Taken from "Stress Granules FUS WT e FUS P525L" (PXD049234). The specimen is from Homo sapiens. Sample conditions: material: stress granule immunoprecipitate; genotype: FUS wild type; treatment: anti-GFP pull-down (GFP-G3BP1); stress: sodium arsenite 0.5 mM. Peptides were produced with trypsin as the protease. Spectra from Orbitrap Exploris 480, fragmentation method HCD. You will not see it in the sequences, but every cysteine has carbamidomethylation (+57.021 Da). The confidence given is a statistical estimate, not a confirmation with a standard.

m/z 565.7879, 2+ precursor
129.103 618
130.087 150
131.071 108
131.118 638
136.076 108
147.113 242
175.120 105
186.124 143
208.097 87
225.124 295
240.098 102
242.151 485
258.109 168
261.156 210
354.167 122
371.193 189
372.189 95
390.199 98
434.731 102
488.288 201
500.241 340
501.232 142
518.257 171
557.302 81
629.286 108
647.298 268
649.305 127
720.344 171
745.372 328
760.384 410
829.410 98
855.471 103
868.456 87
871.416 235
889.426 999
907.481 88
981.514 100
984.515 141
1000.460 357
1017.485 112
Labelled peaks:
129.10 → y1-H2O
130.09 → y1-NH3
147.11 → y1
225.12 → b2-NH3
240.10 → int(QE-H2O)
242.15 → b2
258.11 → int(QE)
261.16 → y2
354.17 → b3-NH3
371.19 → b3
372.19 → y3-H2O
390.20 → y3
500.24 → y4-H2O
501.23 → y4-NH3
518.26 → y4
629.29 → y5-H2O
647.30 → y5
760.38 → y6
871.42 → y7-H2O
889.43 → y7
1000.46 → y8-NH3
1017.49 → y8
Peptide call: LQELEQENK (99%)
Molecular formula: C47H79N13O19
Precursor mass error: -0.2 ppm
Intensity explained: 68%
Taxon: Homo sapiens
Order not fixed by the main ion series: none